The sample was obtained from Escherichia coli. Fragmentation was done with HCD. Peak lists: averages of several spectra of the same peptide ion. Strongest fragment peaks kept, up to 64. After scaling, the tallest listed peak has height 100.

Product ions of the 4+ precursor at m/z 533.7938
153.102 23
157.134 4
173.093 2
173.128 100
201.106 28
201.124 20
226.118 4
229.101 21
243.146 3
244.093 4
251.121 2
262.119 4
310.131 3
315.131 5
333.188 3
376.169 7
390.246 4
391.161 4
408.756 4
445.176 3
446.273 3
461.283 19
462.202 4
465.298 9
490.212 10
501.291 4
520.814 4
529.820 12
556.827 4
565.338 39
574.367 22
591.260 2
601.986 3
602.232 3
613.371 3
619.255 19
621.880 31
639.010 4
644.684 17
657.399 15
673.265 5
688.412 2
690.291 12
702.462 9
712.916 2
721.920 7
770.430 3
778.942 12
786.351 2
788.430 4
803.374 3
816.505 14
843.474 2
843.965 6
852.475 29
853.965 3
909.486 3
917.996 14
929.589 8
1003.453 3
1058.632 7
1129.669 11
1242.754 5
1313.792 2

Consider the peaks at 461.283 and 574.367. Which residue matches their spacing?
For a gap of 113.084, the match is leucine or isoleucine (L/I), with residue mass 113.084.

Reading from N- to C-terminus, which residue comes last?
Lysine, K.

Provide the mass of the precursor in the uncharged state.
The value is 2131.146 Da, the product of (m/z − 1.00728) and 4.

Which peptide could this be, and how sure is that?
TVPMFNEALAELNKIASRK
ID confidence: 99%

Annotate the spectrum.
173.128 = a2, 201.106 = internal PM-CO, 201.124 = b2, 229.101 = internal PM, 243.146 = internal NK, 244.093 = internal NE, 262.119 = internal FN, 315.131 = internal NEA, 376.169 = internal PMF, 390.246 = y3, 391.161 = internal FNE, 408.756 = y7²⁺, 461.283 = y4, 462.202 = internal FNEA, 465.298 = y8²⁺, 490.212 = internal PMFN, 520.814 = y9-H2O²⁺, 529.820 = y9²⁺, 556.827 = y10-NH3²⁺, 565.338 = y10²⁺, 574.367 = y5, 613.371 = y11-NH3²⁺, 619.255 = internal PMFNE, 621.880 = y11²⁺, 644.684 = y17³⁺, 657.399 = y12²⁺, 690.291 = internal PMFNEA, 702.462 = y6, 712.916 = y13-H2O²⁺, 721.920 = y13²⁺, 770.430 = y14-NH3²⁺, 778.942 = y14²⁺, 816.505 = y7, 843.474 = y15-H2O²⁺, 843.965 = y15-NH3²⁺, 852.475 = y15²⁺, 909.486 = y16-NH3²⁺, 917.996 = y16²⁺, 929.589 = y8, 1058.632 = y9, 1129.669 = y10, 1242.754 = y11, 1313.792 = y12